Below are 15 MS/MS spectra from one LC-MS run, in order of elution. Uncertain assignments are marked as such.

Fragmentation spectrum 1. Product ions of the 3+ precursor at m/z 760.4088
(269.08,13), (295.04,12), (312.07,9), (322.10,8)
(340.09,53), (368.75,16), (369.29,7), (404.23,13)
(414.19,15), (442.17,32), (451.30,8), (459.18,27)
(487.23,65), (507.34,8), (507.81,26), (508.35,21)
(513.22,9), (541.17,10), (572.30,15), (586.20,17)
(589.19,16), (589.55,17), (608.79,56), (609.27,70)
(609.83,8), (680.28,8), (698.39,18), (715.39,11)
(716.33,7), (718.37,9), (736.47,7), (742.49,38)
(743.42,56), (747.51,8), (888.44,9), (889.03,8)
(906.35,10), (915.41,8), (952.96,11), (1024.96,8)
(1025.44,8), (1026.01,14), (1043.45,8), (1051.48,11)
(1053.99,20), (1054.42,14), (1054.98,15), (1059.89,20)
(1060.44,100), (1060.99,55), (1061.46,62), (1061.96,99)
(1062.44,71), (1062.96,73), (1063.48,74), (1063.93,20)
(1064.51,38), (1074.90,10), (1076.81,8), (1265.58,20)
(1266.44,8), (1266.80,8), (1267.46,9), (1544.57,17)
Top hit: no reliable match

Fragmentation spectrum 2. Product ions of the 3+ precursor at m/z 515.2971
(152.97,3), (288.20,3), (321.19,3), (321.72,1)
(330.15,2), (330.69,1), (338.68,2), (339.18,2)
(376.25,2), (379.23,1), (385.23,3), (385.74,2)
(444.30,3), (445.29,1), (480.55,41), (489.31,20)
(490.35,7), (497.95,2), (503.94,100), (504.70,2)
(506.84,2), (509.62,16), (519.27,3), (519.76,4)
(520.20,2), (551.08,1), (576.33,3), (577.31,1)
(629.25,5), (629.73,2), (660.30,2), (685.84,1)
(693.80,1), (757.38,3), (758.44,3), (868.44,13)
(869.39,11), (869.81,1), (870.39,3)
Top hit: [TMTpro]-AIVSVEEHTVR 75%
What each peak is:
| m/z | ion |
|---|---|
| 321.19 | y5 2+ |
| 376.25 | b1 |
| 385.74 | y6 2+ |
| 489.31 | b2 |
| 490.35 | b2 13C |
| 509.62 | p-H2O 3+ |
| 519.27 | y9-H2O 2+ |

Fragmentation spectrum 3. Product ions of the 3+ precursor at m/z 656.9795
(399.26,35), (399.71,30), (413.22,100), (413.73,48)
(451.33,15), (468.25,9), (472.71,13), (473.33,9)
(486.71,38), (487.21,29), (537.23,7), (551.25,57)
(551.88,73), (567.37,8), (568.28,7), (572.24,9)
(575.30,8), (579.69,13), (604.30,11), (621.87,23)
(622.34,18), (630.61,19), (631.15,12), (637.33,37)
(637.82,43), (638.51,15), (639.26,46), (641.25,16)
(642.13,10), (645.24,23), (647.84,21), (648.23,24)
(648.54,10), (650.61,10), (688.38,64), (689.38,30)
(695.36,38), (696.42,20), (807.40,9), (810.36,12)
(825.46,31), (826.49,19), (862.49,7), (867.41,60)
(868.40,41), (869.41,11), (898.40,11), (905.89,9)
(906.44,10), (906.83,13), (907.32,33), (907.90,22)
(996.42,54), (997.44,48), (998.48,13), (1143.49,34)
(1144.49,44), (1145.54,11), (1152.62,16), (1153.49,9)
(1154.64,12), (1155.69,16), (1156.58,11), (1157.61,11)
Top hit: unassigned

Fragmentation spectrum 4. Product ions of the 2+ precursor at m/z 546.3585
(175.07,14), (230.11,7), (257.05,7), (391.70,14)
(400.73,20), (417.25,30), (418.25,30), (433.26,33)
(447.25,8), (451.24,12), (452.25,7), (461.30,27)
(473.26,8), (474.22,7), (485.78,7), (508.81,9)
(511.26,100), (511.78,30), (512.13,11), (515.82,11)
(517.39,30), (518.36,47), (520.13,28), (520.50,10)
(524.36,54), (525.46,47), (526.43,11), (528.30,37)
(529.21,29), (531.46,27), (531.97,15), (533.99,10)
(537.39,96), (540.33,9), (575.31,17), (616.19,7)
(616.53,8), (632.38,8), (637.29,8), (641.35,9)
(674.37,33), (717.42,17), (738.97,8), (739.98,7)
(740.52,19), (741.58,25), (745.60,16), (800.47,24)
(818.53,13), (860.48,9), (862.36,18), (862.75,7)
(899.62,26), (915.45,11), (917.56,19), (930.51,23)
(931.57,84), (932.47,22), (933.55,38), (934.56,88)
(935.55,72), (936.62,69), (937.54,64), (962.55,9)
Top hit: [TMTpro]-LVVTTVR 85%
Mass error: -0.9 ppm
Bond coverage: 6 of 6
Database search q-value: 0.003
Protein: Butyryl-CoA dehydrogenase (KY5_1013, A0A291Q2Q9)
Order taken from the database: none
What each peak is:
| m/z | ion |
|---|---|
| 175.07 | y1 |
| 257.05 | y2-NH3 |
| 517.39 | b2 |
| 537.39 | p-H2O 2+ |
| 575.31 | y5 |
| 616.53 | b3 |
| 674.37 | y6 |
| 717.42 | b4 |
| 800.47 | b5-H2O |
| 818.53 | b5 |
| 899.62 | b6-H2O |
| 917.56 | b6 |

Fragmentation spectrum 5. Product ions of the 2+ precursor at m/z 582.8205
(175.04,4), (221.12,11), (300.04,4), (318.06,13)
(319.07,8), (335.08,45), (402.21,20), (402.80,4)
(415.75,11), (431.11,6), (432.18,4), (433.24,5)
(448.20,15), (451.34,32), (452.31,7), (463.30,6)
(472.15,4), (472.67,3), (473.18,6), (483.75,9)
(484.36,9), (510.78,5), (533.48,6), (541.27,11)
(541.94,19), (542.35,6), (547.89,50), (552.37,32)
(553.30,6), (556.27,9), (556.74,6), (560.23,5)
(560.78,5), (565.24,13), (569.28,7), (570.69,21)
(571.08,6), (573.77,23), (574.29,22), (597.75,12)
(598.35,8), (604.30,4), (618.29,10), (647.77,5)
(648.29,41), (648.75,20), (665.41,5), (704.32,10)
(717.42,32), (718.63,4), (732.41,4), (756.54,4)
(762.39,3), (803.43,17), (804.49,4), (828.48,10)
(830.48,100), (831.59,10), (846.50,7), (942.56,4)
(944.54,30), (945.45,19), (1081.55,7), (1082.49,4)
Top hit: no confident match

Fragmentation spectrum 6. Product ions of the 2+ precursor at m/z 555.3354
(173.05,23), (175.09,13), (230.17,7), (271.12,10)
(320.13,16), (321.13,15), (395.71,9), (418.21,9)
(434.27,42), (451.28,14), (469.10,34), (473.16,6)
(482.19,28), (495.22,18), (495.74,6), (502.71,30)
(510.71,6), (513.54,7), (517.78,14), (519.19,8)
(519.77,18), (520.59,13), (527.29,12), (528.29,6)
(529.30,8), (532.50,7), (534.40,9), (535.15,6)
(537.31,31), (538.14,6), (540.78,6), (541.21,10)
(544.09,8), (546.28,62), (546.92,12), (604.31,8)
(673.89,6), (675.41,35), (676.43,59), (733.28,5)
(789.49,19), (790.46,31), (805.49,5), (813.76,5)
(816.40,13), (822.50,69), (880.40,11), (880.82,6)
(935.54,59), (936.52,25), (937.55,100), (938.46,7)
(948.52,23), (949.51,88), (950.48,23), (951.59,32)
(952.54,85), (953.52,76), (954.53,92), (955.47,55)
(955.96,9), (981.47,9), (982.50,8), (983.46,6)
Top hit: [TMTpro]-ELGAFLR 85%
Mass error: -0.3 ppm
Bond coverage: 5 of 6
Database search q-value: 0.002
Protein: DNA-binding protein (KY5_7722c, A0A291QLN0)
Order taken from the database: L2-G3
What each peak is:
| m/z | ion |
|---|---|
| 175.09 | y1 |
| 271.12 | y2-NH3 |
| 418.21 | y3-NH3 |
| 434.27 | b1 |
| 529.30 | b2-H2O |
| 546.28 | p-H2O 2+ |
| 604.31 | b3 |
| 675.41 | b4 |
| 676.43 | y6 |
| 805.49 | b5-NH3 |
| 822.50 | b5 |
| 935.54 | b6 |
| 936.52 | b6 13C |

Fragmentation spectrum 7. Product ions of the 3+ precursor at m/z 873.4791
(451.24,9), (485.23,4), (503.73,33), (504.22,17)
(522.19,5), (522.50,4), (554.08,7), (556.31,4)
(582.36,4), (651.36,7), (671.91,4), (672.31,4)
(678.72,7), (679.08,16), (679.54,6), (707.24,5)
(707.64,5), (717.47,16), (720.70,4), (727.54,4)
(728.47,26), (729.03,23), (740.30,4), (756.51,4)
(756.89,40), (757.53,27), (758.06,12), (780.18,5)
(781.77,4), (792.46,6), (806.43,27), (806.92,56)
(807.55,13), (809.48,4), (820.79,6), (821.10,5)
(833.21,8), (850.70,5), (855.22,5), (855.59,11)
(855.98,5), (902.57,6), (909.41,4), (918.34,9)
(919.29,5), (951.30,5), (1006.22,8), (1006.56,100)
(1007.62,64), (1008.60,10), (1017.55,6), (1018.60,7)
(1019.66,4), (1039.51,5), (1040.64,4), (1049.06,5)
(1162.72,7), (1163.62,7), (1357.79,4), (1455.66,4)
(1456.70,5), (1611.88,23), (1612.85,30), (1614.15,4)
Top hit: none found

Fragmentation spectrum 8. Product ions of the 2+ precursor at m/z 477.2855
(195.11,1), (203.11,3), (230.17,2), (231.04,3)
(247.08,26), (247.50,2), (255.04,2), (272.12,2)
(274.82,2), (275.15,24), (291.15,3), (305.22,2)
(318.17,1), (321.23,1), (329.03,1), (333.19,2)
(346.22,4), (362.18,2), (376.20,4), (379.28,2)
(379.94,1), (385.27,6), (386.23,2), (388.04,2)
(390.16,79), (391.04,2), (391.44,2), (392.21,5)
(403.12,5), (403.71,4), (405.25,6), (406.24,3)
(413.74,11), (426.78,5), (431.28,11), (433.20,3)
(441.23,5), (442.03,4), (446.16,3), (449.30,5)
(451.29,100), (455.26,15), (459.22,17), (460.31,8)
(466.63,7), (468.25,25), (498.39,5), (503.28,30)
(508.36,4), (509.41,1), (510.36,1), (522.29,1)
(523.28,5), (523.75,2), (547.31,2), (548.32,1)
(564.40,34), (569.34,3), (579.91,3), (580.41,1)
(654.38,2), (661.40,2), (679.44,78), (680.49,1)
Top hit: unassigned

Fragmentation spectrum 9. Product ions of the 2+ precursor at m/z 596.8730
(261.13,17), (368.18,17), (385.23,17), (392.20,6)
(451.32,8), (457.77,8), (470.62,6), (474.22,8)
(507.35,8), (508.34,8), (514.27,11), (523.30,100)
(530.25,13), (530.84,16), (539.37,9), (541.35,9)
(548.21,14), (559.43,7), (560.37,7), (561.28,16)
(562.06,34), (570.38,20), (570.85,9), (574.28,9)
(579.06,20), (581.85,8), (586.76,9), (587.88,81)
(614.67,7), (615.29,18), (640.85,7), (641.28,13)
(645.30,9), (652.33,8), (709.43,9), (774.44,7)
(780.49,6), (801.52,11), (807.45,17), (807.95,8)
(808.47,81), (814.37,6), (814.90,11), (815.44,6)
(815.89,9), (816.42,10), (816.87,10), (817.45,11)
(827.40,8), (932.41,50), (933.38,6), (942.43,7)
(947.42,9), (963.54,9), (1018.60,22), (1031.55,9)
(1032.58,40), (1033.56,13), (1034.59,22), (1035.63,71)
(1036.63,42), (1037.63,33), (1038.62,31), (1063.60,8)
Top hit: [TMTpro]-SFLGVPIR 75%
What each peak is:
| m/z | ion |
|---|---|
| 368.18 | y3-NH3 |
| 385.23 | y3 |
| 392.20 | b1 |
| 539.37 | b2 |
| 541.35 | y5 |
| 587.88 | p-H2O 2+ |
| 652.33 | b3 |
| 709.43 | b4 |
| 780.49 | a5 |
| 801.52 | y7 |
| 808.47 | b5 |
| 1018.60 | b7 |

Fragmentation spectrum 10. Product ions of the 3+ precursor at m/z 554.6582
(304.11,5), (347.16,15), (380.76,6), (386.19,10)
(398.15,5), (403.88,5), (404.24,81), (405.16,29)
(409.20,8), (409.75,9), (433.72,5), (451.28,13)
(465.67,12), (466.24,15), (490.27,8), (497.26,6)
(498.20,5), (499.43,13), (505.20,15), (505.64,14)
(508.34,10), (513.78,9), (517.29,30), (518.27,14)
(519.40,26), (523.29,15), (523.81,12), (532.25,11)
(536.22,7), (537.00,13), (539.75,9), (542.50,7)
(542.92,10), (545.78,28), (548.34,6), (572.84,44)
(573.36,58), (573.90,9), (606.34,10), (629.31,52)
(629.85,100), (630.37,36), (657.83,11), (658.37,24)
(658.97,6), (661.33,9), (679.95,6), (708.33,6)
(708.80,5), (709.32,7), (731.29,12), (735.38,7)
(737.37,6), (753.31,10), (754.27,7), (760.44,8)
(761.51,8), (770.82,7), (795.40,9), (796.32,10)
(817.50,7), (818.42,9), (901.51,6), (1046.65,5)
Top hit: [TMTpro]-IDQVGLDVLGTAR picked at isotope +1 90%
Bond coverage: 9 of 12
Order taken from the database: I1-Q3, A12-R13
What each peak is:
| m/z | ion |
|---|---|
| 347.16 | y3 |
| 386.19 | y4-H2O |
| 404.24 | y4 |
| 405.16 | y4 13C |
| 451.28 | y9 2+ |
| 466.24 | b6 2+ |
| 517.29 | y5 |
| 523.29 | b7 2+ |
| 572.84 | b8 2+ |
| 629.85 | b9 2+ |
| 658.37 | b10 2+ |
| 661.33 | b3 |
| 708.33 | b11 2+ |
| 731.29 | y7 |
| 760.44 | b4 |
| 817.50 | b5 |
| 901.51 | y9 |

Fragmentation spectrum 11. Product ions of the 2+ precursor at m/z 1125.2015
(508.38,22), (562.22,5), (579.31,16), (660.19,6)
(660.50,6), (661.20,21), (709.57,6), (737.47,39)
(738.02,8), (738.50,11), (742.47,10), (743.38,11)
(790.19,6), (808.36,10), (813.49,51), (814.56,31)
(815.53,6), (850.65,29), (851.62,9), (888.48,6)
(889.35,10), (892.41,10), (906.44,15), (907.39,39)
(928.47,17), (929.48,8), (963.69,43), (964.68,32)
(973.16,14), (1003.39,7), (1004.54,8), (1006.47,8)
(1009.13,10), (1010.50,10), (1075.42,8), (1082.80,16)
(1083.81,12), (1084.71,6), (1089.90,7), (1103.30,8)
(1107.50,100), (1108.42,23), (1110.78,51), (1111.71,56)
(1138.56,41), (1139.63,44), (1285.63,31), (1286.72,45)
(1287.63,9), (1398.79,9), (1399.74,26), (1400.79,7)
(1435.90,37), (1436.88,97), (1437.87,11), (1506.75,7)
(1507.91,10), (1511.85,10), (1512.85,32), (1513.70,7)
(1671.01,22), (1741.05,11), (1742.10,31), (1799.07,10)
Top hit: no peptide assigned

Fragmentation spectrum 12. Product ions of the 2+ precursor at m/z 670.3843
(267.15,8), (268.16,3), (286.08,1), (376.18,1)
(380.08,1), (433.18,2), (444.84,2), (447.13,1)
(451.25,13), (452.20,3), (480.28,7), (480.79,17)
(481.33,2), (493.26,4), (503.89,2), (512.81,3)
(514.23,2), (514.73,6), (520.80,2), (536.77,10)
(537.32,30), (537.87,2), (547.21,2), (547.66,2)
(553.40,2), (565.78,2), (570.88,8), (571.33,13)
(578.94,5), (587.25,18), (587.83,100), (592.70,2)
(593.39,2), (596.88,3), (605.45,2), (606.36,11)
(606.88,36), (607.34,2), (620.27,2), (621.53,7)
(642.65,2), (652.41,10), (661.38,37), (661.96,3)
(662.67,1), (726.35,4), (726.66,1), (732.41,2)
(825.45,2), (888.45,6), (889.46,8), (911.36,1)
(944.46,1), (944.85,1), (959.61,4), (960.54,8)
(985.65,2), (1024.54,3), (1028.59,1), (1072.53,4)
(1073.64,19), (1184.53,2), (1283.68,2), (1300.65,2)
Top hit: no confident match

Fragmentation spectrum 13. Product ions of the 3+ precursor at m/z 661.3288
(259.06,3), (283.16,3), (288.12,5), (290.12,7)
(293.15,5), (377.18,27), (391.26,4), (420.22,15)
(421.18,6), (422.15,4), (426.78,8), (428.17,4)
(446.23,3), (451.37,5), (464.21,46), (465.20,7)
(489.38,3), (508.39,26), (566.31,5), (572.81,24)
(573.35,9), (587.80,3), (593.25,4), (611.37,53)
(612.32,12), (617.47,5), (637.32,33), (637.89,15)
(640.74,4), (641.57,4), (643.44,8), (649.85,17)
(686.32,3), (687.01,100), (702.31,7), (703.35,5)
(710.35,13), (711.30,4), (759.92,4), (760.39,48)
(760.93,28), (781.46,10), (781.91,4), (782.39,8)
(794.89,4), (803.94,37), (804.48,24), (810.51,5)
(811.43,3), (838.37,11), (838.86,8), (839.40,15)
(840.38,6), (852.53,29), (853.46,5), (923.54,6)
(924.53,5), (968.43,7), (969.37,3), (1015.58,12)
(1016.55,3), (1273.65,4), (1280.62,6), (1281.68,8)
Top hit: unassigned

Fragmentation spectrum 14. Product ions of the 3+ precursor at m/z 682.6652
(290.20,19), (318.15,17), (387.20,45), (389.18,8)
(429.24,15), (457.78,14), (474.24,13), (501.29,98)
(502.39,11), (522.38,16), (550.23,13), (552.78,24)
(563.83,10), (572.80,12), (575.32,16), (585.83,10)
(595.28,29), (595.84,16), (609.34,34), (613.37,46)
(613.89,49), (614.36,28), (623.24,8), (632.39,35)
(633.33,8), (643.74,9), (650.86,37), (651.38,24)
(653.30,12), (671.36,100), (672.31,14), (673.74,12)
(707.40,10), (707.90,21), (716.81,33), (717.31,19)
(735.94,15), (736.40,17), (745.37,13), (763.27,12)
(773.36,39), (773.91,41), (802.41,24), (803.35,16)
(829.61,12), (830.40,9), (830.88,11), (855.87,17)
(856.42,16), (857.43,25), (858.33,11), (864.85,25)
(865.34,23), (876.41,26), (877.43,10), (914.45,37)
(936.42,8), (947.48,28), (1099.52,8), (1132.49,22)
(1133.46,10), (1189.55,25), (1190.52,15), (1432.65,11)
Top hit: none found

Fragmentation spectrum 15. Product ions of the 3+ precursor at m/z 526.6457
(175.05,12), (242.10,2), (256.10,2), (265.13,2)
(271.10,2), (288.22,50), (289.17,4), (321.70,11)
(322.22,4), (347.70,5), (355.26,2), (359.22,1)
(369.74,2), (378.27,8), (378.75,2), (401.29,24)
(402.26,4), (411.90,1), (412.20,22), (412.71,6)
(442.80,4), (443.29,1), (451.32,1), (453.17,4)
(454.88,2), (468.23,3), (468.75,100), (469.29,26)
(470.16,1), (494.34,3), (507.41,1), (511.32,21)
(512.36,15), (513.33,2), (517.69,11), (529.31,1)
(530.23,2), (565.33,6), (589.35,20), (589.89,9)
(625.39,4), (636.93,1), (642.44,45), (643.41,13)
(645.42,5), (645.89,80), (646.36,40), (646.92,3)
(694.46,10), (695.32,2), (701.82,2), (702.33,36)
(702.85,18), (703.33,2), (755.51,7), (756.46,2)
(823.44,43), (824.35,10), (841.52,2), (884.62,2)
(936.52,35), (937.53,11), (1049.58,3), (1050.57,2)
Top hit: no reliable match

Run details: The biological material was derived from Streptomyces formicae. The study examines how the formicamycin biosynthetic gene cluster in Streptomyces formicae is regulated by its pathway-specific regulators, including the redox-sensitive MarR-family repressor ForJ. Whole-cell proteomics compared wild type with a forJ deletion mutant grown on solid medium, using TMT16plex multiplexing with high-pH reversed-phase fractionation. Sample conditions: material: whole-cell biomass; medium: SFM agar; time: 5 days growth. The digestion used trypsin. Run on Orbitrap Eclipse, fragmented with CID. Fragment tolerance: 0.5 m/z.